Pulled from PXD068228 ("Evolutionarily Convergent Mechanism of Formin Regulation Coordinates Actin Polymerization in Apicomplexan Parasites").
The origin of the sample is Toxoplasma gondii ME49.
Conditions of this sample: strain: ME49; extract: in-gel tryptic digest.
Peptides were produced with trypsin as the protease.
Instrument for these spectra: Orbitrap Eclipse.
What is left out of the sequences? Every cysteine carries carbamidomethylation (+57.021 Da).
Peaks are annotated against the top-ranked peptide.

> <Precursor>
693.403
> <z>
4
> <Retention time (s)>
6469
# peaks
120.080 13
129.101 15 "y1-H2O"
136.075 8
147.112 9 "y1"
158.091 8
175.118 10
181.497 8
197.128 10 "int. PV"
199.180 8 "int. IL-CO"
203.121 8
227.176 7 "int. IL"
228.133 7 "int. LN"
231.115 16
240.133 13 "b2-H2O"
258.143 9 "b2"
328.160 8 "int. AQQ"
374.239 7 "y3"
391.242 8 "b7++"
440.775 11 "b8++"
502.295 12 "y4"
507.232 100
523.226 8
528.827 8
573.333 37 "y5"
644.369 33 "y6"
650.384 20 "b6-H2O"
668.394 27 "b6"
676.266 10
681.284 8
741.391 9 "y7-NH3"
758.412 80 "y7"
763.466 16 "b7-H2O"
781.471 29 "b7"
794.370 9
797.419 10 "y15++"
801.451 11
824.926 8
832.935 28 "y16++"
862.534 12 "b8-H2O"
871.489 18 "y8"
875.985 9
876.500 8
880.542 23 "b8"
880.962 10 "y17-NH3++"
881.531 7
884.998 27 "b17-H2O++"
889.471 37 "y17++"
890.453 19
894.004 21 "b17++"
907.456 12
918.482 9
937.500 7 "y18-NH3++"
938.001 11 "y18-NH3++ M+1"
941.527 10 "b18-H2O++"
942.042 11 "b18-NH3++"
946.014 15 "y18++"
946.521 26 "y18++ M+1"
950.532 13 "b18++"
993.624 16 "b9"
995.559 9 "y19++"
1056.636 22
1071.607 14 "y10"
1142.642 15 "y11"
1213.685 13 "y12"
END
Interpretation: EKTPVILVLLADQHAASLLNAAQQVK [99%]
Modified residues: none; Molecular formula: C124H212N34O37; Backbone bonds with an ion: 18 of 25; Protein match: glutamine--fructose-6-phosphate transaminase (isomerizing) (TGME49_231350, S8F2U3); Species: Toxoplasma gondii; Observed mass: 2769.583 Da; Stretches of unproven order: E1-K2, T3-I6, D12-H14, Q24-V25